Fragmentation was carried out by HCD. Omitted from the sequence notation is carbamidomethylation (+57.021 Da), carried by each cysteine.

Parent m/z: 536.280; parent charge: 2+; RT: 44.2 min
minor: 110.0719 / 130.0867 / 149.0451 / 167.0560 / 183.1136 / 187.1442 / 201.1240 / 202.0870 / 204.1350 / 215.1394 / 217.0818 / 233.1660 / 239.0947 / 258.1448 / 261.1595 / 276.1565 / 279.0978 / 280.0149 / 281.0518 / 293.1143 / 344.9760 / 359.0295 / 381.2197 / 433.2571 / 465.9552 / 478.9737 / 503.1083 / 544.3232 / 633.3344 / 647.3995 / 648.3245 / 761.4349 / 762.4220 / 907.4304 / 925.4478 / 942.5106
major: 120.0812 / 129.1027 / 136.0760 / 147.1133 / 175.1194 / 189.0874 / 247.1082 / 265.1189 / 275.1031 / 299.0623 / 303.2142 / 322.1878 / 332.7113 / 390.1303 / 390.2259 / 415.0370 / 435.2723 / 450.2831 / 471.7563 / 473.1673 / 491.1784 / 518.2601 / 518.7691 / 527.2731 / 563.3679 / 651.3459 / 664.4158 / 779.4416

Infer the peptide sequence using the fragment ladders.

The 2+ precursor ion, m/z 536.280, has neutral mass 1070.545 Da.

y series (read from the C-terminus; start 19.018, water plus a proton):
y1 147.1133: +128.0955 = K
y2 303.2142: +156.1009 = R
y3 450.2831: +147.0689 = F
y4 563.3679: +113.0848 = L/I
y5 664.4158: +101.0479 = T
y6 779.4416: +115.0258 = D
y7 942.5106: +163.0690 = Y
The last y ion falls 129.04 short of MH+, which corresponds to E

The b-ion series, read from the N-terminus, with a start of 1.007 (one proton):
b2 293.1143: +292.1070 = perhaps E + Y (order unknown)
b? 925.4478: +632.3335 = unidentified residues
Whole peptide (MH+, less water) minus the last b ion: 128.09 = K

Match = EYDTLFRK, mass (calc.) = 1070.540 Da. The steps do not tell L from I, so the letters chosen there are not shown by the ladders.

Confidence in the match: confident
Annotation: 779.44: y6 | 527.27: parent-H2O++ | 265.12: a2 | 450.28: y3 | 664.42: y5 | 563.37: y4 | 136.08: imm. Y | 275.10: b2-H2O | 491.18: b4-H2O | 332.71: y5++ | 120.08: imm. F | 390.13: b3-H2O | 303.21: y2 | 390.23: y6++ | 129.10: y1-H2O | 471.76: y7++ | 147.11: y1 | 189.09: int(DT-CO) | 761.43: y6-H2O | 942.51: y7 | 762.42: y6-NH3 | 217.08: int(DT) | 130.09: y1-NH3 | 187.14: int(TL-CO) | 215.14: int(TL) | 925.45: b7 | 293.11: b2 | 433.26: y3-NH3 | 233.17: int(LF-CO) | 381.22: y6-H2O++ | 907.43: b7-H2O | 261.16: int(LF) | 279.10: int(YD)